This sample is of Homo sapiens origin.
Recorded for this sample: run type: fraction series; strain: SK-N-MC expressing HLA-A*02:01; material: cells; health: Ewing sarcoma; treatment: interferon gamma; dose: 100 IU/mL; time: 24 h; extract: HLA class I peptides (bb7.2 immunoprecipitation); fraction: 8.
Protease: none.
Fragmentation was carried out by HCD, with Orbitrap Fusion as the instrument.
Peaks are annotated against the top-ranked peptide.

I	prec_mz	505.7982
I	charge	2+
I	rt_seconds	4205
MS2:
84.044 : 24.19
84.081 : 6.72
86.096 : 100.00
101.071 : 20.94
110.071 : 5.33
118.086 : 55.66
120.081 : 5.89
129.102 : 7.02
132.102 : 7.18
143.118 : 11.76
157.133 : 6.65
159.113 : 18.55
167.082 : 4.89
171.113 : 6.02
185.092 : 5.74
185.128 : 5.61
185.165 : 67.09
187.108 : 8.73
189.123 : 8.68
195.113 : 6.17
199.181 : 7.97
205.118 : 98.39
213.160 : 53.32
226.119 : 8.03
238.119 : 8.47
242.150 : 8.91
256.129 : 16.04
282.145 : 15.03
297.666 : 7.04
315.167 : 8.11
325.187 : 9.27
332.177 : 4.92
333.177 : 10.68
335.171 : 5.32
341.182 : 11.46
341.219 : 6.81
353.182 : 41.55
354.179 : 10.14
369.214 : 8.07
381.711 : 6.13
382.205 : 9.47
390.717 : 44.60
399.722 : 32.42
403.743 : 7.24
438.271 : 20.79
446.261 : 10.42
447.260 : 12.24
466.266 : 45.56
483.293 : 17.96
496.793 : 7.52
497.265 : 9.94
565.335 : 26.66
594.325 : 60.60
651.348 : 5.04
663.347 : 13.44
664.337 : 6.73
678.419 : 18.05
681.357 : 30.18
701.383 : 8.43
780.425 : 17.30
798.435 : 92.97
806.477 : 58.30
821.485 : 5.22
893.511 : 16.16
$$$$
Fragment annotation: 118.09 = y1 +V, 205.12 = y2 +S, 333.18 = y3 +Q, 446.26 = y4 +L, 701.38 = y7 +PSA, 798.44 = y8 +P, 213.16 = b2 +VL, 565.34 = b6, 678.42 = b7 +L, 806.48 = b8 +Q, 893.51 = b9 +S, 187.11 = y2-H2O, 315.17 = y3-H2O, 780.43 = y8-H2O, 185.17 = a2, 496.79 = p-H2O++, 157.13 = int. AL-CO, 167.08 = int. PS-H2O, 185.09 = int. PS, 185.13 = int. AL, 195.11 = int. PP, 238.12 = int. PSA-H2O, 242.15 = int. LQ, 256.13 = int. PSA, 282.15 = int. PPS, 353.18 = int. PPSA, 369.21 = int. PSAL, 466.27 = int. PPSAL, 594.33 = int. PPSALQ, 84.04 = immonium Q-NH3, 86.10 = immonium L/I, 101.07 = immonium Q
Ranking:
1) VLPPSALQSV (prob. 99%)
Modified residues: none
Elemental formula: C46H79N11O14
Explained intensity: 72%
Cleavages seen: 6 of 9
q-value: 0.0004
Protein match: Aurora kinase B (AURKB, Q96GD4)
Residues: 334-343
Protein's organism: Homo sapiens
Order taken from the database: V1-L2, P4-A6